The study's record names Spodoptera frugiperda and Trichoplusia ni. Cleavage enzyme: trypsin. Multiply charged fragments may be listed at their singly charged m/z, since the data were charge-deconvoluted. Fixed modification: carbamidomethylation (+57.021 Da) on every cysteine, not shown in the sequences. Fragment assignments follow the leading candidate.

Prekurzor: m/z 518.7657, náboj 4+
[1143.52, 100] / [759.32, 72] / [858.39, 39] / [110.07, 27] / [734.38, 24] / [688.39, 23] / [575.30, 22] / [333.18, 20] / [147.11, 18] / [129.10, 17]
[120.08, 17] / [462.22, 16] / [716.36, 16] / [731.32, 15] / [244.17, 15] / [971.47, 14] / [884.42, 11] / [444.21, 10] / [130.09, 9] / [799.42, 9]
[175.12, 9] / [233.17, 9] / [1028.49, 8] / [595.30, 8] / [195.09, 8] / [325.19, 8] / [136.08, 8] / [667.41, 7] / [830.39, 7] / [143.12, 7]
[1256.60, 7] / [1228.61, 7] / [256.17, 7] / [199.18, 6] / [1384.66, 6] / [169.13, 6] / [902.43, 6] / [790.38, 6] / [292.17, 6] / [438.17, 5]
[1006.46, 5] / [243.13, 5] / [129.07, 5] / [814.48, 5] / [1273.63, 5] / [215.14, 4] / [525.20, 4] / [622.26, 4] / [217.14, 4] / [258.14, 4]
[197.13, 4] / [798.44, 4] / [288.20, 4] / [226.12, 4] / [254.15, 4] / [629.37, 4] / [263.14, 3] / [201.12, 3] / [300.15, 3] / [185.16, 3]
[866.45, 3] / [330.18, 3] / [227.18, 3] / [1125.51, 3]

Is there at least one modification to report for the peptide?
No modifications to list.

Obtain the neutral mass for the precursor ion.
Evaluating 4 × (m/z − 1.00728) gives 2071.034 Da.

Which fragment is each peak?
147.11 -> y1 +K, 333.18 -> y3 +GE, 462.22 -> y4 +E, 575.30 -> y5 +L, 688.39 -> y6 +L, 195.09 -> b2 +HG, 438.17 -> b4 +QD, 525.20 -> b5 +S, 622.26 -> b6 +P, 759.32 -> b7 +H, 858.39 -> b8 +V, 971.47 -> b9 +L, 1028.49 -> b10 +G, 1143.52 -> b11 +D, 1256.60 -> b12 +I, 1384.66 -> b13 +Q, 129.10 -> y1-H2O, 130.09 -> y1-NH3, 258.14 -> y2-H2O, 444.21 -> y4-H2O, 798.44 -> y7-H2O, 799.42 -> y7-NH3, 866.45 -> y16-H2O++, 1125.51 -> b11-H2O, 731.32 -> a7, 830.39 -> a8, 1228.61 -> a12, 199.18 -> LL-CO internal, 215.14 -> LE-CO internal, 227.18 -> LL internal, 243.13 -> LE internal, 300.15 -> LEG internal, 110.07 -> immonium H

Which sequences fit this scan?
HGQDSPHVLGDIQLLEGEK 0.99